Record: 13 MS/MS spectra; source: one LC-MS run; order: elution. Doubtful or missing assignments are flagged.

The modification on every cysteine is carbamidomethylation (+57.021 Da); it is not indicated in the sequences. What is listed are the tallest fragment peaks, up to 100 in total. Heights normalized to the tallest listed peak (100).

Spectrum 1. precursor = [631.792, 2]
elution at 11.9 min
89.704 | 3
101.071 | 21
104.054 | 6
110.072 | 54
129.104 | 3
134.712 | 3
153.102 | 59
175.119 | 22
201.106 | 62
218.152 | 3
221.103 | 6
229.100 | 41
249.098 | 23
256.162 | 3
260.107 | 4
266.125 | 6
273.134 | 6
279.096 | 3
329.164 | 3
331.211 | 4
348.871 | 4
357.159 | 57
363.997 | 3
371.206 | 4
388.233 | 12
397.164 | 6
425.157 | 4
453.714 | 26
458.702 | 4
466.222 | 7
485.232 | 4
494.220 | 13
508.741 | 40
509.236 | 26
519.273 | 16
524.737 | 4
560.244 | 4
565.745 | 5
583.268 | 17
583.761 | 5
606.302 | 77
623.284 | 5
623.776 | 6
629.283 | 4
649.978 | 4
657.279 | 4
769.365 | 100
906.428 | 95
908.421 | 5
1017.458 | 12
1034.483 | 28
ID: PMQHYSMGGVR
ID confidence: very high, 99%
Peak identities:
175.119 y1 +R
331.211 y3 +GV
388.233 y4 +G
519.273 y5 +M
606.302 y6 +S
769.365 y7 +Y
906.428 y8 +H
453.714 y8++
1034.483 y9 +Q
583.268 y10++ +M
229.100 b2 +PM
357.159 b3 +Q
494.220 b4 +H
657.279 b5 +Y
371.206 y4-NH3
1017.458 y9-NH3
508.741 y9-H2O++
509.236 y9-NH3++
201.106 a2
329.164 a3
466.222 a4
629.283 a5
623.284 precursor-NH3++
260.107 int MQ
266.125 int QH
397.164 int MQH
101.071 Q immonium
104.054 M immonium
110.072 H immonium

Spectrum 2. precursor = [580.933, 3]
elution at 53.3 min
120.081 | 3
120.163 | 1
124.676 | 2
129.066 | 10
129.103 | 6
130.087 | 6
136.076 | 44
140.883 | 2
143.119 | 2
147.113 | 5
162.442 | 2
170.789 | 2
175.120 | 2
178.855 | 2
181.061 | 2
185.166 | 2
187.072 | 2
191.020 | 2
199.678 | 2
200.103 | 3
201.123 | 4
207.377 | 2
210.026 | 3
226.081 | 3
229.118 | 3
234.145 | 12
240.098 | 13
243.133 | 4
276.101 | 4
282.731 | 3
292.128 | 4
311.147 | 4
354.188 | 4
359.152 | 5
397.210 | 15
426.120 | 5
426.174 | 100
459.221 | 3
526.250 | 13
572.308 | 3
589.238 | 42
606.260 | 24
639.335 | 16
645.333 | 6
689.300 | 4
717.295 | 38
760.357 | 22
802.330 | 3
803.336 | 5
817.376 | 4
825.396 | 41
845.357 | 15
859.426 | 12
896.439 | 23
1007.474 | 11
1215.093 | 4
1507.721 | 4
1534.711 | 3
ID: RN(-nh3)GDYQQAGEIEYSK
ID confidence: moderate, 70%
Peak identities:
147.113 y1 +K
234.145 y2 +S
397.210 y3 +Y
526.250 y4 +E
639.335 y5 +I
825.396 y7 +GE
896.439 y8 +A
311.147 b3 +RN(-nh3)G
426.174 b4 +D
589.238 b5 +Y
717.295 b6 +Q
359.152 b6++
845.357 b7 +Q
129.103 y1-H2O
130.087 y1-NH3
1007.474 y9-NH3
689.300 a6
129.066 int AG
187.072 int GE
200.103 int QA
243.133 int EI
292.128 int YQ
136.076 Y immonium

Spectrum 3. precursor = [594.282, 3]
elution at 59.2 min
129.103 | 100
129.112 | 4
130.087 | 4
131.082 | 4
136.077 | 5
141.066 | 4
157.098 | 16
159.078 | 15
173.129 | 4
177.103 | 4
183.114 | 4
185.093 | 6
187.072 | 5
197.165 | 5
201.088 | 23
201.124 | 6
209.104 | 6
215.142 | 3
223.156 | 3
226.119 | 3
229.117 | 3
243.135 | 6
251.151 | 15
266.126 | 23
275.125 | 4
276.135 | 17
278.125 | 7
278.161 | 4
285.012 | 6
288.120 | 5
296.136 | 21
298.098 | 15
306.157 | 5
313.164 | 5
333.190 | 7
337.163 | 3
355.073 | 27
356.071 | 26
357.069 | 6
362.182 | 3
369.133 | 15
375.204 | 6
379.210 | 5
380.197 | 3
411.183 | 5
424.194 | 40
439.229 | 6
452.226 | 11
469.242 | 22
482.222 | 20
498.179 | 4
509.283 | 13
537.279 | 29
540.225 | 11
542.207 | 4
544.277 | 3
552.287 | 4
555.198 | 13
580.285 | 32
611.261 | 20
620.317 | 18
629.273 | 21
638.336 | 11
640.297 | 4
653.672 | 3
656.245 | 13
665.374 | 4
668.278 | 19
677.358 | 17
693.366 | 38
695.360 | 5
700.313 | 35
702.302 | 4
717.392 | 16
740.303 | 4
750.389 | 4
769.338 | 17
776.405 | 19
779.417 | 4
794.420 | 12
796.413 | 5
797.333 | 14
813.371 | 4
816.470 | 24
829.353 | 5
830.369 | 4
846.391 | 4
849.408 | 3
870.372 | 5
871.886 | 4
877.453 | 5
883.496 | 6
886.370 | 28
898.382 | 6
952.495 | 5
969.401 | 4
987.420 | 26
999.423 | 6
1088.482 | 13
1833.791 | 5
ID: GVSAHQITTGEACHLEA
ID confidence: very high, 99%
Peak identities:
469.242 y4
629.273 y5 +C
700.313 y6 +A
829.353 y7 +E
886.370 y8 +G
987.420 y9 +T
1088.482 y10 +T
157.098 b2 +GV
452.226 b5 +SAH
580.285 b6 +Q
693.366 b7 +I
794.420 b8 +T
952.495 b10 +TG
846.391 b16++
201.088 y2-H2O
611.261 y5-H2O
969.401 y9-H2O
226.119 b3-H2O
776.405 b8-H2O
877.453 b9-H2O
439.229 b9-H2O++
129.103 a2
552.287 a6
665.374 a7
278.125 int SAH-H2O
288.120 int TGE
296.136 int SAH
337.163 int AHQ
362.182 int HLE-H2O
369.133 int ACH
379.210 int HQI
380.197 int HLE
411.183 int CHL
424.194 int SAHQ
482.222 int ACHL
498.179 int EACH
540.225 int CHLE

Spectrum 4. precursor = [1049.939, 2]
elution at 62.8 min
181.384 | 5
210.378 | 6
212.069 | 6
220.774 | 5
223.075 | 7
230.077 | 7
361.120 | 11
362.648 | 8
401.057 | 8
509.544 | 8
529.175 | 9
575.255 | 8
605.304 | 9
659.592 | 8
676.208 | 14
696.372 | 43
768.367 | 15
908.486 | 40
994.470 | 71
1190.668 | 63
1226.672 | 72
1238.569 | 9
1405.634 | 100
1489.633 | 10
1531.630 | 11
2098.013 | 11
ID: DNMQGM(ox)PANEPEYGQAMAK with an M+1 precursor
ID confidence: high, 85%
Peak identities:
605.304 y6
768.367 y7 +Y
994.470 y9 +PE
1405.634 y13
230.077 b2 +DN
361.120 b3 +M
212.069 b2-H2O
529.175 b5-NH3
676.208 b6-NH3

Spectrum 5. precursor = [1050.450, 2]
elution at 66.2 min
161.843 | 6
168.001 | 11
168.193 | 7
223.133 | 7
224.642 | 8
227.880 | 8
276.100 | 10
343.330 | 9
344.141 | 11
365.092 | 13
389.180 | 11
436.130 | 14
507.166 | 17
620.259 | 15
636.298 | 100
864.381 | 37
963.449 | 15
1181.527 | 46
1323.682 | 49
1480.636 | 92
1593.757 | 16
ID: ACGM(ox)AIGNQSMVNNPNDYK
ID confidence: low, 55%
Lower-ranked matches: ACGM(ox)AIGNQSMVNNPDNYK - very low, 30%
More than one peptide fits the precursor and some of the fragments.
Peak identities for the leading candidate:
636.298 y5
864.381 y7 +NN
963.449 y8 +V
1181.527 y10 +SM
1480.636 y13 +GNQ
436.130 b4
507.166 b5 +A
620.259 b6 +I
276.100 int GM(ox)A
365.092 int CGM(ox)

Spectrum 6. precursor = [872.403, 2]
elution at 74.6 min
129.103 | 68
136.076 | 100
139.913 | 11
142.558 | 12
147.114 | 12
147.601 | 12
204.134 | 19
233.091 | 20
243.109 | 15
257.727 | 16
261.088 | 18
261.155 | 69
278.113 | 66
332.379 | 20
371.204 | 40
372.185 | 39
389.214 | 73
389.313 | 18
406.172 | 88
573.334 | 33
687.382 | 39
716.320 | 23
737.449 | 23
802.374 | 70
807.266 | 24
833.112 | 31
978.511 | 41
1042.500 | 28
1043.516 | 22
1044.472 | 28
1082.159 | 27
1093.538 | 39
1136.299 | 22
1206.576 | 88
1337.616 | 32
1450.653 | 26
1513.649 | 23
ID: YNQMNNYQNALQNK with an M+1 precursor
ID confidence: very high, 99%
Peak identities:
147.114 y1 +K
261.155 y2 +N
389.214 y3 +Q
573.334 y5 +AL
687.382 y6 +N
978.511 y8 +YQ
1206.576 y10 +NN
1337.616 y11 +M
278.113 b2 +YN
406.172 b3 +Q
129.103 y1-H2O
371.204 y3-H2O
372.185 y3-NH3
261.088 b2-NH3
243.109 int NQ
136.076 Y immonium

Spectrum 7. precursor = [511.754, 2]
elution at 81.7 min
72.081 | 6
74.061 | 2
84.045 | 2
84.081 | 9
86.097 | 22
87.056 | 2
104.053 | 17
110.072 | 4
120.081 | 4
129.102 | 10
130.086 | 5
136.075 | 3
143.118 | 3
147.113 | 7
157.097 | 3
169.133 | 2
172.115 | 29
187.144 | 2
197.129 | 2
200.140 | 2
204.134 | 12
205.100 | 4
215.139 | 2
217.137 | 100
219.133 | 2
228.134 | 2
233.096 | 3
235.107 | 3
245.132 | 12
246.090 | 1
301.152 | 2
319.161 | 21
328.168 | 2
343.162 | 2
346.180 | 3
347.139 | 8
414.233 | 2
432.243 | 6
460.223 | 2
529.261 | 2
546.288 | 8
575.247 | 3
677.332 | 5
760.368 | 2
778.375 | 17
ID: MITMNIN(deam)GK
ID confidence: very high, 99%
Peak identities:
147.113 y1 +K
204.134 y2 +G
319.161 y3 +N(deam)
432.243 y4 +I
546.288 y5 +N
677.332 y6 +M
778.375 y7 +T
245.132 b2 +MI
346.180 b3 +T
129.102 y1-H2O
130.086 y1-NH3
301.152 y3-H2O
414.233 y4-H2O
529.261 y5-NH3
760.368 y7-H2O
328.168 b3-H2O
217.137 a2
187.144 int IT-CO
197.129 int IT-H2O
200.140 int NI-CO
205.100 int TM-CO
215.139 int IT
228.134 int NI
233.096 int TM
246.090 int MN
343.162 int NIN(deam)
347.139 int TMN
460.223 int ITMN
74.061 T immonium
84.081 K-NH3 immonium
86.097 L/I immonium
87.056 N immonium
104.053 M immonium

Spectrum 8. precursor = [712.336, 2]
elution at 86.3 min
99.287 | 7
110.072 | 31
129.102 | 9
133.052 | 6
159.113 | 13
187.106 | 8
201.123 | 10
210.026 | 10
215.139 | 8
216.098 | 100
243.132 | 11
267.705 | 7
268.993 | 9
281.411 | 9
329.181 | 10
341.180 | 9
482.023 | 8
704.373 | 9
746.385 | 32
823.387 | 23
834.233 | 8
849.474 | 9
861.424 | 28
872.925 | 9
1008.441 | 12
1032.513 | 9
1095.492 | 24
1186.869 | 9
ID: TNLSM(ox)N(deam)GTWQVR
ID confidence: high, 85%
Peak identities:
746.385 y6
861.424 y7 +N(deam)
1008.441 y8 +M(ox)
1095.492 y9 +S
216.098 b2 +TN
329.181 b3 +L
201.123 int LS

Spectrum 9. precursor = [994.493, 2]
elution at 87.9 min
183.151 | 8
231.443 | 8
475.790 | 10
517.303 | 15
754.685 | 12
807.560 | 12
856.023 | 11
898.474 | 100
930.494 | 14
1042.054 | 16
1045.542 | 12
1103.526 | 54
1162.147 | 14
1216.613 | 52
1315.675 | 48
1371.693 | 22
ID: SVDSQGVVIGYNHN(deam)QTLR
ID confidence: low, 45%
Lower-ranked matches: SVDSQGVVIGYN(deam)HNQTLR - very low, 10%
Localization is not certain.
Peak identities for the leading candidate:
517.303 y4
1103.526 y9
1216.613 y10 +I
1315.675 y11 +V

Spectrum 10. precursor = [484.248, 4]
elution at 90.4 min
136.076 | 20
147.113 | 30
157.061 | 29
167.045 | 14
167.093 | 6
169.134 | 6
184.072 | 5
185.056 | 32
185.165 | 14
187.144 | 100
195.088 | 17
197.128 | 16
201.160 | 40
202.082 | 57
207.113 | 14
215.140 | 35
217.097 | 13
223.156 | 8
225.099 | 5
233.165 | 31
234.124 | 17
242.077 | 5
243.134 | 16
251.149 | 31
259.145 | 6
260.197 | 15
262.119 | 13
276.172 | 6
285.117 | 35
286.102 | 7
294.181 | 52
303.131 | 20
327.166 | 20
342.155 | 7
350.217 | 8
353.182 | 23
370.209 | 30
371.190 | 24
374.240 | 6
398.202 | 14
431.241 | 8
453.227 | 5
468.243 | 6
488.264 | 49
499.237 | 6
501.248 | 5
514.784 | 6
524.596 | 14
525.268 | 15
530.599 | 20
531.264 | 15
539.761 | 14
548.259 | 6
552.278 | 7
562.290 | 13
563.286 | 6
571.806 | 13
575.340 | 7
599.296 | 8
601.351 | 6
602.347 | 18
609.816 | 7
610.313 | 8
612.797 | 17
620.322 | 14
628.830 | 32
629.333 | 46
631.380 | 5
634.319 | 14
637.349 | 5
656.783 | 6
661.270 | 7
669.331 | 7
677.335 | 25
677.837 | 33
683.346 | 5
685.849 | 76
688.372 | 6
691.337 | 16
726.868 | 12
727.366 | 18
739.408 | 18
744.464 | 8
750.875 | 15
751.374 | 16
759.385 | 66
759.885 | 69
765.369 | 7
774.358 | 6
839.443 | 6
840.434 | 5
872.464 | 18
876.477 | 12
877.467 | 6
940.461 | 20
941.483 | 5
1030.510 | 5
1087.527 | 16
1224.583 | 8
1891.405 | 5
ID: SNTLFNNNRPSSLGHFK with an M+1 precursor
ID confidence: very high, 99%
Peak identities:
147.113 y1 +K
294.181 y2 +F
431.241 y3 +H
488.264 y4 +G
601.351 y5 +L
688.372 y6 +S
259.145 y7+++ +S
872.464 y8 +P
514.784 y9++ +R
571.806 y10++ +N
628.830 y11++ +N
685.849 y12++ +N
759.385 y13++ +F
202.082 b2 +SN
303.131 b3 +T
563.286 b5 +LF
677.335 b6 +N
531.264 b9++ +NNR
276.172 y2-H2O
620.322 y11-NH3++
750.875 y13-NH3++
184.072 b2-H2O
185.056 b2-NH3
285.117 b3-H2O
286.102 b3-NH3
398.202 b4-H2O
342.155 int GHF
499.237 int NNNR
629.333 y11++ isotope
751.374 y13-NH3++ isotope
759.885 y13++ isotope

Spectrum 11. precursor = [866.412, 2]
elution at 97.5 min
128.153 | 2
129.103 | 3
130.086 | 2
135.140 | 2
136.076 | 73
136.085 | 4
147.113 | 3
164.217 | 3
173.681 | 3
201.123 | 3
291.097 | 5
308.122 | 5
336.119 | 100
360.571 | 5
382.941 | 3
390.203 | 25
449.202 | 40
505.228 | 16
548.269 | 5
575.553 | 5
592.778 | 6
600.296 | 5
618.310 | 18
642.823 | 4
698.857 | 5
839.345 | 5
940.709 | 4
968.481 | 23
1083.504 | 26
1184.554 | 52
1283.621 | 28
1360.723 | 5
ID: DGYIVTN(deam)NHVIDGADK
ID confidence: very high, 98%
Peak identities:
147.113 y1 +K
390.203 y4 +GAD
505.228 y5 +D
618.310 y6 +I
968.481 y9 +NHV
1083.504 y10 +N(deam)
1184.554 y11 +T
592.778 y11++
1283.621 y12 +V
698.857 y13++ +I
336.119 b3 +DGY
449.202 b4 +I
548.269 b5 +V
129.103 y1-H2O
130.086 y1-NH3
600.296 y6-H2O
308.122 a3
201.123 int VT
136.076 Y immonium

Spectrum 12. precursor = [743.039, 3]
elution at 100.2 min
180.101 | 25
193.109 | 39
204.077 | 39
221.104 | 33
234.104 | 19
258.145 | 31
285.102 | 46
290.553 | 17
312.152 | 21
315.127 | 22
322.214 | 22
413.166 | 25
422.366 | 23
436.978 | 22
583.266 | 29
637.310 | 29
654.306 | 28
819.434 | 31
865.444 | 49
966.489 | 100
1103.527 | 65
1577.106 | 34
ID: HM(ox)GAVAAPTASLHFSQNTLEK with an M+1 precursor
ID confidence: high, 90%
Peak identities:
819.434 y7
966.489 y8 +F
1103.527 y9 +H
285.102 b2 +HM(ox)
413.166 b4 +GA
583.266 b6 +VA
654.306 b7 +A
258.145 y2-H2O
221.104 b2-CH4SO

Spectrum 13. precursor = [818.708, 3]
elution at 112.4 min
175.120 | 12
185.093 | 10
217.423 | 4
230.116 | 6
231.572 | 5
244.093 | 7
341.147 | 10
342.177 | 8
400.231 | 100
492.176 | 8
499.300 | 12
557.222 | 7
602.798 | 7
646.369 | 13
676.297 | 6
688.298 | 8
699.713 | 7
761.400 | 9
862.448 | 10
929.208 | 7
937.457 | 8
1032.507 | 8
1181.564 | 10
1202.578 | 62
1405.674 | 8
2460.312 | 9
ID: M(ox)TNETIDQTTTPDQTDFVPQR
ID confidence: high, 85%
Lower-ranked matches: M(ox)TNETINQTTTPDETDFVPQR - very low, 5%
More than one peptide fits the precursor and some of the fragments.
Peak identities for the leading candidate:
175.120 y1 +R
400.231 y3 +PQ
499.300 y4 +V
646.369 y5 +F
761.400 y6 +D
862.448 y7 +T
1202.578 y10 +PDQ
492.176 b4
185.093 b2-CH4SO
688.298 b6-H2O
230.116 int QT
244.093 int NE
341.147 int PDQ
557.222 int PDQTD

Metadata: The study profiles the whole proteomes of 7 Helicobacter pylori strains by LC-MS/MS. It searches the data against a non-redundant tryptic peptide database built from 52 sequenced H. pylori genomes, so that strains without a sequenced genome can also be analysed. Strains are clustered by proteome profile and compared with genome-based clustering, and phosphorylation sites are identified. Sample conditions: organism: Helicobacter pylori. Cleavage enzyme: trypsin.